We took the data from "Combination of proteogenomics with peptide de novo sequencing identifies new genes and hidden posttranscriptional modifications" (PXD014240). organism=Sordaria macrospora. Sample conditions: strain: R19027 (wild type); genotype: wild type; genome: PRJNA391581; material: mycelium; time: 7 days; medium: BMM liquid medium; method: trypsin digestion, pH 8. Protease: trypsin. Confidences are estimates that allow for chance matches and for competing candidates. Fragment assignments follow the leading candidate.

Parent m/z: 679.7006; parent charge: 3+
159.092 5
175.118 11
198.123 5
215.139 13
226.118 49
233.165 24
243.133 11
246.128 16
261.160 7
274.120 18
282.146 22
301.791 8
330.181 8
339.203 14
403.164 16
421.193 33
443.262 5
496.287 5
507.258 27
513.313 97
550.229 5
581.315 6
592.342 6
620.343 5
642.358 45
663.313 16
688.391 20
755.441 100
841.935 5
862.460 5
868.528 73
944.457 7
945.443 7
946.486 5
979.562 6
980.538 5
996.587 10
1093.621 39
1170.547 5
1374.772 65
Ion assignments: 175.118 (y1), 198.123 (internal PQ-28), 215.139 (internal IE-28), 226.118 (internal PQ), 233.165 (a2), 243.133 (internal IE), 246.128 (internal IC(cam)-28), 261.160 (b2), 274.120 (internal IC(cam)), 282.146 (internal PPS), 339.203 (internal PQI), 403.164 (internal C(cam)IE), 421.193 (b3), 496.287 (y4-17), 507.258 (internal PPSPQ), 513.313 (y4), 620.343 (internal PPSPQI), 642.358 (y5), 663.313 (b5), 755.441 (y6), 868.528 (y7), 944.457 (b8), 979.562 (y8-17), 996.587 (y8), 1093.621 (y9), 1374.772 (y12)
First choice: FIC(cam)IEPPSPQILEPQLR (0.99)
Formula: C93H149N23O26S | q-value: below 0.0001 | Source protein: Guanylate kinase-like domain-containing protein (SMACR_02140, A0A8S8ZYM6) | Species: Sordaria macrospora